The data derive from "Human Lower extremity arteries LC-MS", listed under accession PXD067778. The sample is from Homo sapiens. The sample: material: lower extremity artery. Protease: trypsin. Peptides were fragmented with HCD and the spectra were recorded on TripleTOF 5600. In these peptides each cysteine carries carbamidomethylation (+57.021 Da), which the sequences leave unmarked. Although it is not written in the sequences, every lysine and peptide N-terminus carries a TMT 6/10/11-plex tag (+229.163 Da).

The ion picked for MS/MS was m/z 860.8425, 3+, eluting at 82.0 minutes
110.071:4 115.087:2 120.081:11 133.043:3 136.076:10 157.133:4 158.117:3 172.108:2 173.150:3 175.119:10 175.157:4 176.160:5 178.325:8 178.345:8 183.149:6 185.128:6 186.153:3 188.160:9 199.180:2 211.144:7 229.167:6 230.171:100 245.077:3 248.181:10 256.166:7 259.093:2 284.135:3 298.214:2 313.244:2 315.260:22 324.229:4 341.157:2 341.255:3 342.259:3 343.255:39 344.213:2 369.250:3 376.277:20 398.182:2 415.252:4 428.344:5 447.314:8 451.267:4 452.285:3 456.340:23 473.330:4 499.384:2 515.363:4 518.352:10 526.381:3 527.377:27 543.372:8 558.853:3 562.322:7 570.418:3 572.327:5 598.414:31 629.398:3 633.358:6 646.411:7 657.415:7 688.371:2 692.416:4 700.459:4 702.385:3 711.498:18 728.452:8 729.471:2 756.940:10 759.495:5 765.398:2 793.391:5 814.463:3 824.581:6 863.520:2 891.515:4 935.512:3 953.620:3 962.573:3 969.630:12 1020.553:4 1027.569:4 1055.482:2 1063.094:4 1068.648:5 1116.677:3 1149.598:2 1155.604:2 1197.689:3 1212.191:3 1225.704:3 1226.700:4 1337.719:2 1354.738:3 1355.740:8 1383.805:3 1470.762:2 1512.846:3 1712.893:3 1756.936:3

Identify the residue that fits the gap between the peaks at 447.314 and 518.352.
The residue matching the gap of 71.038 is alanine (A), residue mass 71.037.

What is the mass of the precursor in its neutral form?
Taking the proton mass 1.00728 off the m/z and then multiplying by 3 gives 2579.506 Da.

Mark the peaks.
* 157.133 = LA-CO internal
* 183.149 = PL-CO internal
* 185.128 = LA internal
* 211.144 = PL internal
* 230.171 = cleaved tag
* 245.077 = ED internal
* 256.166 = LAA internal
* 298.214 = ALL internal
* 315.260 = a1
* 324.229 = PLL internal
* 343.255 = b1
* 369.250 = LAAL internal
* 376.277 = y1
* 428.344 = a2
* 447.314 = y2
* 452.285 = PLLQ internal
* 456.340 = b2
* 499.384 = a3
* 518.352 = y3
* 527.377 = b3
* 570.418 = a4
* 598.414 = b4
* 646.411 = y4
* 692.416 = y12^2
* 711.498 = b5
* 756.940 = y13^2
* 759.495 = y5
* 814.463 = y14^2
* 824.581 = b6
* 935.512 = y16^2
* 953.620 = b7
* 969.630 = y7
* 1027.569 = y18^2
* 1063.094 = y19^2
* 1068.648 = b8
* 1197.689 = b9
* 1756.936 = y15

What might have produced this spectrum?
LLAALLEDEGGSGRPLLQAAK
P(correct): 0.99
Next best: nothing close

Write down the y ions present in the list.
y1, y2, y3, y4, y5, y7, y12, y13, y14, y15, y16, y18 and y19.

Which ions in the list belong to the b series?
b1, b2, b3, b4, b5, b6, b7, b8 and b9.

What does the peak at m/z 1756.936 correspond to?
That's y15 at m/z 1756.936, in other words the last 15 residues (EDEGGSGRPLLQAAK), charge 1+.

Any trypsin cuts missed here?
There are none.